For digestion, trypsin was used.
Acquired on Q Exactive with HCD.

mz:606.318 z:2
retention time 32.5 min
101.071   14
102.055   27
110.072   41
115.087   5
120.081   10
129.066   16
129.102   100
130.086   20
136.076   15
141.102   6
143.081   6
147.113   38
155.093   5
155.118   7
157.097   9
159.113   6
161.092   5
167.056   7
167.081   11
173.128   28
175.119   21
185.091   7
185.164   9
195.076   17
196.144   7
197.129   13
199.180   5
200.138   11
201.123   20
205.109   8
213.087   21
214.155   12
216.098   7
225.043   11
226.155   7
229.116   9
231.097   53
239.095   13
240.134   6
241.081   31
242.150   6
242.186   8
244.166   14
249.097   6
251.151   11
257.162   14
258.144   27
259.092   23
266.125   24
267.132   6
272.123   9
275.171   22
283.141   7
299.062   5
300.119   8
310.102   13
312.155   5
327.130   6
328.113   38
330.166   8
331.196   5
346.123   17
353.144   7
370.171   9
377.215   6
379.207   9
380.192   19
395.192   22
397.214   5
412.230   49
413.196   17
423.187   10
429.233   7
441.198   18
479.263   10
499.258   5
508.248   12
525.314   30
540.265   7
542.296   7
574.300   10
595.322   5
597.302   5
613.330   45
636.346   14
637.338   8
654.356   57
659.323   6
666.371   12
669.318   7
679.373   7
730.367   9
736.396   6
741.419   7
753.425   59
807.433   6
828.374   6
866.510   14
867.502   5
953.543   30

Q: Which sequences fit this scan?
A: EESLVELHQK (prob. 99%)

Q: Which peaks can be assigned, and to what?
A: y1-H2O = 129.102 | y6 = 753.425 | y5 = 654.356 | a2 = 231.097 | y3 = 412.230 | imm. H = 110.072 | y1 = 147.113 | b3-H2O = 328.113 | b2-H2O = 241.081 | y4 = 525.314 | y8 = 953.543 | SL-CO internal = 173.128 | a1 = 102.055 | y2-NH3 = 258.144 | HQ internal = 266.125 | b2 = 259.092 | y2 = 275.171 | SL internal = 201.123 | y1-NH3 = 130.086 | ELH internal = 380.192 | b4-H2O = 441.198 | b3 = 346.123 | imm. Q = 101.071 | y2-H2O = 257.162 | y5-H2O = 636.346 | y7 = 866.510 | ELHQ internal = 508.248 | LH internal = 251.151 | VELH internal = 479.263 | LHQ internal = 379.207 | VE internal = 229.116 | ESL internal = 330.166 | b5-H2O = 540.265 | ESLV internal = 429.233 | y6++ = 377.215 | y6-NH3 = 736.396 | ESL-H2O internal = 312.155

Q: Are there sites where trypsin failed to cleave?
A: No missed cleavages.

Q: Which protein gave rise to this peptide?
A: RE07395p (CG3641, Q8SZC1), residues 277 to 286.